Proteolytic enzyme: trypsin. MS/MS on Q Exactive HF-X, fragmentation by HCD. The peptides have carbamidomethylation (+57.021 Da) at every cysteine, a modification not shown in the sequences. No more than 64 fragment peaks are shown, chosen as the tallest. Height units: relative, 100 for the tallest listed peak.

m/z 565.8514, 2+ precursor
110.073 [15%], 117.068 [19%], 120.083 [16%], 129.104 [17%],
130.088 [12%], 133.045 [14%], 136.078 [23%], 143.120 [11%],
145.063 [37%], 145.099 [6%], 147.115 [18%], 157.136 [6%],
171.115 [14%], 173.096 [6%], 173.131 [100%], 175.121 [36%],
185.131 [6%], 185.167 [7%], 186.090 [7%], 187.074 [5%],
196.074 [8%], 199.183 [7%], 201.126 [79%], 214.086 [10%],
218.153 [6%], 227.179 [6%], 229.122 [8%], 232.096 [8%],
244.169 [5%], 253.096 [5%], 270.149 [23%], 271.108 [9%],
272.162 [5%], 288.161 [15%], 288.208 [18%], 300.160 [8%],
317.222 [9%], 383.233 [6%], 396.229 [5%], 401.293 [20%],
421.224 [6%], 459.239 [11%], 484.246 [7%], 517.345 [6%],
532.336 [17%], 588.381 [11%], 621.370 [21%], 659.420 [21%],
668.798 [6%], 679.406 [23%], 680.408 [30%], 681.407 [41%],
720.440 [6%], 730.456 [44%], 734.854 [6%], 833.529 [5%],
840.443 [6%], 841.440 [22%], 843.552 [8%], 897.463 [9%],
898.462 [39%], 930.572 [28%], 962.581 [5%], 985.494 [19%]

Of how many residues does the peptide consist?
Peptide length = 12 residues.

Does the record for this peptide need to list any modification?
No modifications to list.

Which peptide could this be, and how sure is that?
SLSIAAASIVAK, high, 99%

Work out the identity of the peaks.
* 173.13 = a2
* 201.13 = b2
* 730.46 = y8
* 930.57 = y10
* 270.15 = b3-H2O
* 659.42 = y7
* 147.12 = y1
* 129.10 = y1-H2O
* 288.16 = b3
* 130.09 = y1-NH3
* 588.38 = y6
* 317.22 = y3
* 218.15 = y2
* 383.23 = b4-H2O
* 517.35 = y5
* 272.16 = internal SIA
Apparently also in the isolation window: SGSGCFMLIR/2 at m/z 564.28, with b2 145.06, y1 175.12, b3 232.10, y2 288.21, y3 401.29, y4 532.34, y5 679.41